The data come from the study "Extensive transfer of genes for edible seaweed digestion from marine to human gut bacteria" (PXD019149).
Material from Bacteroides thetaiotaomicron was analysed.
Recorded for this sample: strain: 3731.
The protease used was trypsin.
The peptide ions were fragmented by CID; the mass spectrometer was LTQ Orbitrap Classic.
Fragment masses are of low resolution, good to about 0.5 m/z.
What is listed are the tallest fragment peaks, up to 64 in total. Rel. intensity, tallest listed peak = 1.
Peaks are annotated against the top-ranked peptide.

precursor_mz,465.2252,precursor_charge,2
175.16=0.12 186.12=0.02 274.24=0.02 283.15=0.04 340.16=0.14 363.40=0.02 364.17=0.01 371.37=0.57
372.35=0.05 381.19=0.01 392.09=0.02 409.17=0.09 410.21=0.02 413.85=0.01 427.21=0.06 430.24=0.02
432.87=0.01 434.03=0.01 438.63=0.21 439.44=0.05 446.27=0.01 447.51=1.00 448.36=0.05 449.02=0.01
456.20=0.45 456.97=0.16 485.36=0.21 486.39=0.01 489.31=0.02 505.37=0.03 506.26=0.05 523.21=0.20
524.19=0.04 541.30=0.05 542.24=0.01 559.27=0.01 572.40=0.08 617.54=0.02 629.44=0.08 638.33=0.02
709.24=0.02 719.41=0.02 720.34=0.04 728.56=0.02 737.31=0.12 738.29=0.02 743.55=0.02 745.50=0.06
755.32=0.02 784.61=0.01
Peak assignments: 175.16 y1 +R; 274.24 y2 +V; 371.37 y3 +P; 485.36 y4 +N; 572.40 y5 +S; 629.44 y6 +G; 283.15 b3-H2O; 340.16 b4-H2O; 427.21 b5-H2O; 541.30 b6-H2O; 638.33 b7-H2O; 737.31 b8-H2O; 456.20 precursor-H2O²⁺; 486.39 y4 13C
Plausible peptides:
  EGNGSNPVR, 99%
PTMs: none | Theoretical neutral mass: 928.4363 Da | Precursor error: -0.4 ppm | Share of listed intensity explained: 46% | Bond coverage: 6 of 8